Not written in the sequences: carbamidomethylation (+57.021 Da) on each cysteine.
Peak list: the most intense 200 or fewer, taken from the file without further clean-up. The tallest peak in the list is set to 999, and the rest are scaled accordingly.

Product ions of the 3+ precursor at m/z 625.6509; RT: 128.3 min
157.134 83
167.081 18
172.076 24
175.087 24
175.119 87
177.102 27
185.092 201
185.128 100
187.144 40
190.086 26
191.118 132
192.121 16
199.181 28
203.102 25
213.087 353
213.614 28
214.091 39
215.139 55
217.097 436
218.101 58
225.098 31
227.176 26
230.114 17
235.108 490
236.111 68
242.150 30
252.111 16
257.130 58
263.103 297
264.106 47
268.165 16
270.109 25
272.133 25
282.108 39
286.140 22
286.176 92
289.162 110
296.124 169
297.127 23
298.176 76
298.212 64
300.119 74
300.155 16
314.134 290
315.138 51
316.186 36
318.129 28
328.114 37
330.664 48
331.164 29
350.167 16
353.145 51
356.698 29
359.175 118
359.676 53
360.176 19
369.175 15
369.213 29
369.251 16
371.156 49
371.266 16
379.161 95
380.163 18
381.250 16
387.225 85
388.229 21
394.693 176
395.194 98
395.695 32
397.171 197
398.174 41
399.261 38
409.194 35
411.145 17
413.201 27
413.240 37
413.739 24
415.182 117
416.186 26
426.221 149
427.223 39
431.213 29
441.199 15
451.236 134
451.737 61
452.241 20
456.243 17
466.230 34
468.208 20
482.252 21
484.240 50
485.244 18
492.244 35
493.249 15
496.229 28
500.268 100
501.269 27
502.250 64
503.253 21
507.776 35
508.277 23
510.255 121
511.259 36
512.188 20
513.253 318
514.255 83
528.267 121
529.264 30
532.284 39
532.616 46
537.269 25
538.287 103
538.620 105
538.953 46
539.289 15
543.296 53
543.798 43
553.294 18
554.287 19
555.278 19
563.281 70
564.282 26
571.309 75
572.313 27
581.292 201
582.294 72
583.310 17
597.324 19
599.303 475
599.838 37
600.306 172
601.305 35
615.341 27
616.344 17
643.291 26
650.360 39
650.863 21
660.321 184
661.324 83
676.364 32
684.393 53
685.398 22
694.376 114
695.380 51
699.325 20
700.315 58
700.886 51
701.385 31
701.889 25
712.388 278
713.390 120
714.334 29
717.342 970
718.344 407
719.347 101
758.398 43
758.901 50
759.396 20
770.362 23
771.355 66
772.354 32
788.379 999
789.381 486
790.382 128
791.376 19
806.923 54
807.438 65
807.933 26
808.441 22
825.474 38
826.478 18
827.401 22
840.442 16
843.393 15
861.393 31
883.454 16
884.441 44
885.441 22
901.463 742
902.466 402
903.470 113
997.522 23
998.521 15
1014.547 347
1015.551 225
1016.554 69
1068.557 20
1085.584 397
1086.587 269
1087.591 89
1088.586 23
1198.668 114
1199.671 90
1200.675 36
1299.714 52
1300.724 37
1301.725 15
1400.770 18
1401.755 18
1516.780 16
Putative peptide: FDPDTTLAILAGFSHNR
Match confidence: very strong
Not ruled out: none close
Elemental formula: C84H127N23O26
Monoisotopic mass: 1873.9323 Da
Intensity explained: 78%
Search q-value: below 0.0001
Measured neutral mass: 1873.931 Da
Residues the ladder does not order: F1-D2
Labelled peaks:
  788.379 y7+
  717.342 y6+
  901.463 y8+
  235.108 a2+
  789.381 y7+ isotope
  599.303 internal PDTTLA
  718.344 y6+ isotope
  902.466 y8+ isotope
  1085.584 y10+
  213.087 internal DP
  1014.547 y9+
  513.253 y4+
  263.103 b2+
  314.134 internal PDT
  1086.587 y10+ isotope
  1015.551 y9+ isotope
  185.092 internal DP-CO
  660.321 y5+
  394.693 y7++
  600.306 internal PDTTLA isotope
  296.124 internal PDT-H2O
  426.221 y3+
  451.236 y8++
  790.382 y7+ 2nd isotope
  528.267 internal PDTTL
  359.175 y6++
  415.182 internal PDTT
  1198.668 y11+
  903.470 y8+ 2nd isotope
  289.162 y2+
  538.620 y15+++ isotope
  538.287 y15+++
  719.347 y6+ 2nd isotope
  185.128 internal LA
  395.194 y7++ isotope
  286.176 internal TLA
  1199.671 y11+ isotope
  1087.591 y10+ 2nd isotope
  175.119 y1+
  387.225 internal TTLA
  661.324 y5+ isotope
  157.134 internal LA-CO
  514.255 y4+ isotope
  298.176 internal TTL-H2O
  300.119 internal DTT-H2O
  1016.554 y9+ 2nd isotope
  236.111 a2+ isotope
  771.355 y7-NH3+
  298.212 internal LAI
  451.737 y8++ isotope
  257.130 y4++
  700.315 y6-NH3+
  215.139 internal TL
  806.923 y15++
  359.676 y6++ isotope
  543.296 y10++
  1299.714 y12+
  315.138 internal PDT isotope
  700.886 y13++
  758.901 y14++ isotope
  330.664 y5++
  264.106 b2+ isotope
  538.953 y15+++ 2nd isotope
  884.441 y8-NH3+
  758.398 y14++
  543.798 y10++ isotope
  187.144 internal TL-CO
  650.360 y12++
  214.091 internal DP isotope
  427.223 y3+ isotope
  399.261 internal TLAI
  328.114 internal DPD
  1300.724 y12+ isotope
  599.838 y11++
  1200.675 y11+ 2nd isotope
  316.186 internal TTL
  409.194 y3-NH3+
  507.776 y9++
  601.305 internal PDTTLA 2nd isotope
  772.354 y7-NH3+ isotope
  395.695 y7++ 2nd isotope
  701.385 y13++ isotope
  861.393 b8+
  225.098 internal SH
  242.150 internal LAG
  331.164 y5++ isotope
  431.213 internal DTTL
  199.181 internal IL-CO
  496.229 y4-NH3+
  318.129 internal DTT
  213.614 y3++
  227.176 internal IL
  416.186 internal PDTT isotope
  643.291 y5-NH3+
  272.133 y2-NH3+
  203.102 internal TT
  701.889 y13++ 2nd isotope
  1088.586 y10+ 3rd isotope
  508.277 y9++ isotope
  997.522 y9-NH3+
  297.127 internal PDT-H2O isotope
  770.362 y7-H2O+
  885.441 y8-NH3+ isotope
  650.863 y12++ isotope
  388.229 internal TTLA isotope
  1068.557 y10-NH3+
  759.396 y14++ 2nd isotope
  699.325 y6-H2O+
  452.241 y8++ 2nd isotope
  360.176 y6++ 2nd isotope
  1400.770 y13+
  252.111 internal HN
  883.454 y8-H2O+
  369.251 internal AILA
  268.165 internal TLA-H2O
  350.167 y6-H2O++
  1301.725 y12+ 2nd isotope
  539.289 y15+++ 3rd isotope
  998.521 y9-NH3+ isotope
  843.393 b8-H2O+

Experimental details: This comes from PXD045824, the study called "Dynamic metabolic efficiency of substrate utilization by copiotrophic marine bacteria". Species listed for the study: Alteromonas macleodii and Ruegeria pomeroyi DSS-3. Two copiotrophic marine bacteria, Ruegeria pomeroyi DSS-3 and Alteromonas macleodii MIT1002, were grown in batch culture on glucose, acetate, or both at equal carbon equivalents. Growth, uptake, respiration and gene and protein expression were followed through the growth cycle to understand determinants of bacterial growth and carbon use efficiency. Proteomes of biological triplicates were measured by label-free LC-MS/MS. The proteins underwent trypsin digestion. Analysis was carried out on Orbitrap Fusion.